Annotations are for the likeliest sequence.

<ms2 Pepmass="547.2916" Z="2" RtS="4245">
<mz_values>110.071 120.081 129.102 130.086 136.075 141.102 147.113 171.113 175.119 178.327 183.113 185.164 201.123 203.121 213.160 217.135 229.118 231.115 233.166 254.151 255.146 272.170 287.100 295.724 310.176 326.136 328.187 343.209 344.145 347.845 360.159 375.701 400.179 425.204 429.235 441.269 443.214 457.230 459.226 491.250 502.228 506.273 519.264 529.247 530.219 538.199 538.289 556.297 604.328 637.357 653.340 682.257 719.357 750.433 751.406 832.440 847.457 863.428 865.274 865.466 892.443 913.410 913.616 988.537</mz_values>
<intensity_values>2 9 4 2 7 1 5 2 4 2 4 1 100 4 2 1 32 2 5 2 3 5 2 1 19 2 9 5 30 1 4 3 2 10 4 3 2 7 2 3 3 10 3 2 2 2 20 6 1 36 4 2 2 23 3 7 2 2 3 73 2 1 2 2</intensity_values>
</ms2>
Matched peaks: y1+ 147.113 | y2+ 310.176 | y3+ 425.204 | y4+ 538.289 | y5+ 637.357 | y6+ 750.433 | y7+ 865.466 | b2+ 229.118 | b3+ 344.145 | b4+ 457.230 | b5+ 556.297 | y1-H2O+ 129.102 | y1-NH3+ 130.086 | y7-H2O+ 847.457 | b3-H2O+ 326.136 | a2+ 201.123 | a4+ 429.235 | int(IV-CO) 185.164 | int(IV) 213.160 | int(DIV) 328.187 | int(LDIV) 441.269 | int(VIDY) 491.250 | imm(Y) 136.075
Top hit: DLDIVIDYK
ID confidence: confident, 99%
Mods: none
Calculated monoisotopic mass: 1092.5703 Da
Error: -1.5 ppm
Explained intensity: 77%
Backbone bonds with an ion: 7 of 8
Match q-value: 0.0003
Residues whose order the peaks leave open: D1-L2

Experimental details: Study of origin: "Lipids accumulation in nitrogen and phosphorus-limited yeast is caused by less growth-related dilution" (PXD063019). Species in the dataset: Yarrowia lipolytica and Rhodotorula toruloides. The sample: strain: IFO0880; material: cells; method: label-free data-dependent acquisition, Orbitrap Fusion Lumos. Peptides were generated by digestion with trypsin. Fragmentation method: HCD.